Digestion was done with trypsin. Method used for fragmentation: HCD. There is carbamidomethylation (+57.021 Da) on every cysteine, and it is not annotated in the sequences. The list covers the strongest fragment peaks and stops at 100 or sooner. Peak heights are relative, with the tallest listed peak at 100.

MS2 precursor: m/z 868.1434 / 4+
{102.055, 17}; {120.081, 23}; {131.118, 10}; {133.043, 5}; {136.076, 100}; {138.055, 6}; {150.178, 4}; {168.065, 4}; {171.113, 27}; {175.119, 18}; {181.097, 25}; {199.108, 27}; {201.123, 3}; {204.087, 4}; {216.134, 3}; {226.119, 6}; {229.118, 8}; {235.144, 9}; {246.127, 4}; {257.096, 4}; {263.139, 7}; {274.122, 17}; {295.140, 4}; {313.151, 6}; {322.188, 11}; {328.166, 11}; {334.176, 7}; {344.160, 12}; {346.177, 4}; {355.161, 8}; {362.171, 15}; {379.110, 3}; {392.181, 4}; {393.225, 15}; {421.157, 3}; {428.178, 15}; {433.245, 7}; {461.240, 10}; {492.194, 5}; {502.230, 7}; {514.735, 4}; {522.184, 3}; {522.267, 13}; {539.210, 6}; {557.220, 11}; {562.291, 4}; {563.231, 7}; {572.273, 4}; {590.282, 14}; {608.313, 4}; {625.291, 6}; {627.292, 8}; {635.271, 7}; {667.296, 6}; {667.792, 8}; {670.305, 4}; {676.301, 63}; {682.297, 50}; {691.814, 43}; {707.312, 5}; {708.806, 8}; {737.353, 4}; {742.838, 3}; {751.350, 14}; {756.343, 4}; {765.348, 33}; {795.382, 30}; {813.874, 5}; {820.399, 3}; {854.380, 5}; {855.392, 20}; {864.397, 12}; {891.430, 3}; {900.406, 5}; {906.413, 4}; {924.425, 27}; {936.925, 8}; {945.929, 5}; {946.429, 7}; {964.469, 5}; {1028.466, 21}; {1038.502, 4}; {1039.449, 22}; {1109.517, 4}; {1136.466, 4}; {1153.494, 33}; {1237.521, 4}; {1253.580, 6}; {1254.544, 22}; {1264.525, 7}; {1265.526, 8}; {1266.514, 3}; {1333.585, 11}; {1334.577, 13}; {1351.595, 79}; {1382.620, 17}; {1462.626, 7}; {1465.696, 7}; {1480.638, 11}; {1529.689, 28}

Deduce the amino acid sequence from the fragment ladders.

The precursor at m/z 868.1434 with charge 4+ has a neutral mass of 3468.544 Da.

Start at 19.018 (water plus a proton) and follow the y series from the C-terminus:
y1 175.119: +156.101 = R
y2 322.188: +147.069 = F
y3 393.225: +71.037 = A
y4 522.267: +129.042 = E
y5 682.297: +160.030 = C(+57.02)
y6 795.382: +113.085 = L/I
y7 924.425: +129.043 = E
y8 1039.449: +115.024 = D
y9 1153.494: +114.045 = N
y10 1254.544: +101.050 = T
y11 1351.595: +97.051 = P
y12 1480.638: +129.043 = E
The last y ion falls 1988.91 short of MH+, which corresponds to an unresolved gap

In the b series, reading runs from the N-terminus and begins at a proton (1.007):
b2 274.122: +273.115 = a gap, perhaps C(+57.02) + L/I, or S + W
b3 421.157: +147.035 = M(+15.99)
b4 492.194: +71.037 = A
b5 563.231: +71.037 = A
b ion 900.406: +337.175 = an unresolved gap
b ion 1028.466: +128.060 = Q
b ion 1253.580: +225.114 = a gap, perhaps P + Q
b ion 1382.620: +129.040 = E
b ion 1529.689: +147.069 = F

Given the precursor mass, the b ion at 1529.689 and the y ion at 1480.638 break bonds that are 460.23 apart: an unresolved gap

These singly charged ions give only part of the sequence: (273.115 Da)M[+15.9949]AA(337.175 Da)Q(225.114 Da)EF(460.23 Da)EPTNDELCEAFR. Each L may be isoleucine.

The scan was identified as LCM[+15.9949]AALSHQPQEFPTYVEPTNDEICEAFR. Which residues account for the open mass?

LC[+57.0215] weighs 273.115, for the gap of 273.115.
LSH weighs 337.175, for the gap of 337.175.
PQ weighs 225.111, for the gap of 225.114.
PTYV weighs 460.232, for the gap of 460.23.
Peptide mass: 3468.542 Da (calculated).

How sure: very strong, 99%
Explained peaks: imm(E) = 102.055, imm(F) = 120.081, imm(C(cam)) = 133.043, imm(Y) = 136.076, int PT-CO = 171.113, y1 = 175.119, int PT-H2O = 181.097, int PT = 199.108, int LS = 201.123, int QP = 226.119, int VE = 229.118, int YV-CO = 235.144, a2 = 246.127, int YV = 263.139, b2 = 274.122, int PTN-H2O = 295.140, int PTN = 313.151, y2 = 322.188, int FPT-H2O = 328.166, int PTY-H2O = 344.160, int FPT = 346.177, int PQE = 355.161, int PTY = 362.171, int CM[+15.9949]A = 379.110, int YVE = 392.181, y3 = 393.225, b3 = 421.157, int PTND = 428.178, int PTYV = 461.240, b4 = 492.194, int PQEF = 502.230, b9++ = 514.735, y4 = 522.267, int PTNDE = 557.220, b5 = 563.231, int PTYVE = 590.282, b11++ = 627.292, y11-H2O++ = 667.296, y11-NH3++ = 667.792, int PTNDEI = 670.305, y11++ = 676.301, y5 = 682.297, b12++ = 691.814, b13-H2O++ = 756.343, b13++ = 765.348, y6 = 795.382, b14++ = 813.874, b15-H2O++ = 855.392, b15++ = 864.397, b8 = 900.406, y7-H2O = 906.413, y7 = 924.425, b16-H2O++ = 936.925, b16++ = 945.929, b16++ isotope = 946.429, b9-CH4SO = 964.469, b9 = 1028.466, y8 = 1039.449, y9-NH3 = 1136.466, y9 = 1153.494, y10-NH3 = 1237.521, b11 = 1253.580, y10 = 1254.544, y11-H2O = 1333.585, y11-NH3 = 1334.577, y11 = 1351.595, b12 = 1382.620, y12-H2O = 1462.626, b13-CH4SO = 1465.696, y12 = 1480.638, b13 = 1529.689